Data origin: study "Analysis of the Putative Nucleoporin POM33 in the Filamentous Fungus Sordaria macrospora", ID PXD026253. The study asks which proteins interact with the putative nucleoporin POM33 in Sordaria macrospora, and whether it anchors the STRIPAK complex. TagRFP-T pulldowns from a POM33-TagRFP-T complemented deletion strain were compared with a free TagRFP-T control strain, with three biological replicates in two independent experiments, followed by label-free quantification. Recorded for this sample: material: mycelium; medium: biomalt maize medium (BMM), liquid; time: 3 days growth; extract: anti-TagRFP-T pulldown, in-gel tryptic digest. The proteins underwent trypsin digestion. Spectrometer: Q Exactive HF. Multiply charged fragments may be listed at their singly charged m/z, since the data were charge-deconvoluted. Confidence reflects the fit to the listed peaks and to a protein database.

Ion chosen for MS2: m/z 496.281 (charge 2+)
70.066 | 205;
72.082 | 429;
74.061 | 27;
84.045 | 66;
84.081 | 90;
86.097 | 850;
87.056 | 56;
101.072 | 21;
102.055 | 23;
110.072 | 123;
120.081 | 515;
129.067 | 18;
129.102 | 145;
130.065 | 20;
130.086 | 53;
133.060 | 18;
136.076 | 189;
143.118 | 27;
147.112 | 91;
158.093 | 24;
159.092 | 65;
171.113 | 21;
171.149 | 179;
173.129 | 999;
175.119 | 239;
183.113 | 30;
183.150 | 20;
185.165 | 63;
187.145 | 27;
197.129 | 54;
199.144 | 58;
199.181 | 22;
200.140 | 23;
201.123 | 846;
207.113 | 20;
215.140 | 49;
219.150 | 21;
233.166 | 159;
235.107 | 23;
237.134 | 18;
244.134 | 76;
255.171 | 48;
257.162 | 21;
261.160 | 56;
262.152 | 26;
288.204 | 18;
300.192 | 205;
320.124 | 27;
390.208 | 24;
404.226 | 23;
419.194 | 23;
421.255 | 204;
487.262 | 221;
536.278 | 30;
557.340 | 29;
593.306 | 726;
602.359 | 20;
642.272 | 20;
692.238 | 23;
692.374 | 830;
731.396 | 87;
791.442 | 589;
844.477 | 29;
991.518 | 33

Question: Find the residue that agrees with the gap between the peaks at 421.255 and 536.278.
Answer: The spacing of 115.023 matches aspartate (D), whose residue mass is 115.027.

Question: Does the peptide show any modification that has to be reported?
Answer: No modification to report.

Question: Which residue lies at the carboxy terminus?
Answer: R = arginine.

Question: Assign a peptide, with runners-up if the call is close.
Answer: SLVVGDFVR, probability 99%

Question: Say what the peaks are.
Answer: 72.082 = Imm-V, 86.097 = Imm-L/I, 120.081 = Imm-F, 158.093 = y1-NH3, 171.149 = internal-VV-CO, 173.129 = a2, 175.119 = y1, 183.113 = b2-H2O, 199.144 = internal-VV, 201.123 = b2, 257.162 = y2-NH3, 300.192 = b3, 320.124 = internal-GDF, 404.226 = y3-NH3, 419.194 = internal-VGDF, 421.255 = y3, 536.278 = y4, 593.306 = y5, 692.374 = y6, 791.442 = y7

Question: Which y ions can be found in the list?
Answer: y1, y3, y4, y5, y6 and y7.